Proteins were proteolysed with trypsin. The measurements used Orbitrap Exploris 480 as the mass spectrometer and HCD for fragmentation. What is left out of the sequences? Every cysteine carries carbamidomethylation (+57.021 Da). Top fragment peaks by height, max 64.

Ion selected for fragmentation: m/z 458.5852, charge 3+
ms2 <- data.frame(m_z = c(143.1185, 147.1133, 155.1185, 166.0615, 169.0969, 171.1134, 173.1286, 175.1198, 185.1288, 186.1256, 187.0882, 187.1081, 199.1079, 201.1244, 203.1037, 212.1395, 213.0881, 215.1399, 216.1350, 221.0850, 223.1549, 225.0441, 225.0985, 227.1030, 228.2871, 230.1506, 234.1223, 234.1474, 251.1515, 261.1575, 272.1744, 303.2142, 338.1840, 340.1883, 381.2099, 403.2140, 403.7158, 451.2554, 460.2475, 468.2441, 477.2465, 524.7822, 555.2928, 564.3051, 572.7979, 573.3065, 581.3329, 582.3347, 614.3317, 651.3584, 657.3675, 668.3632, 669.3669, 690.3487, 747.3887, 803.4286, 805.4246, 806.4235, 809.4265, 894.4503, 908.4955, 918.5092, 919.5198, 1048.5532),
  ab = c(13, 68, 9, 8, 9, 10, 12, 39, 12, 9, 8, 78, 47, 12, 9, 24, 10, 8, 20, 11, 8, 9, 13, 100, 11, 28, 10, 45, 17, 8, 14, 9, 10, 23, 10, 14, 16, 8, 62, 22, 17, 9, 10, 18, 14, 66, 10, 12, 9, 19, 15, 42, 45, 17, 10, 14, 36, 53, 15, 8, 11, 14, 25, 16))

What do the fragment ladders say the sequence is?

Given a precursor m/z of 458.5852 and a charge of 3+, the neutral mass equals 1372.734 Da.

Take water plus a proton (19.018) as the start and read the y series from the C-terminus:
y1 147.1133: +128.0955 = K
y2 234.1474: +87.0341 = S
y3 381.2099: +147.0625 = F
y4 468.2441: +87.0342 = S
y5 581.3329: +113.0888 = L/I
y6 668.3632: +87.0303 = S
y7 805.4246: +137.0614 = H
y8 918.5092: +113.0846 = L/I
The whole peptide (MH+) lies 455.23 above the last y ion, matching a gap, not read here

Partial sequence: [455.23 Da]LHSLSFSK. Mass does not tell L from I, so L stands for either.

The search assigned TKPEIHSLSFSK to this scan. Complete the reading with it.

TKPE accounts for the 455.23 gap (calc. 455.238).
Whole peptide: calculated 1372.735 Da, measured 1372.734.

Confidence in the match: confident, 99%
Interpreted peaks:
147.1133 y1
234.1474 y2
381.2099 y3
468.2441 y4
581.3329 y5
668.3632 y6
805.4246 y7
403.2140 y7^2+
918.5092 y8
572.7979 y10^2+
230.1506 b2
614.3317 b11^2+
216.1350 y2-H2O
564.3051 y5-NH3
212.1395 b2-H2O
338.1840 int(IHS)
340.1883 int(PEI)
477.2465 int(PEIH)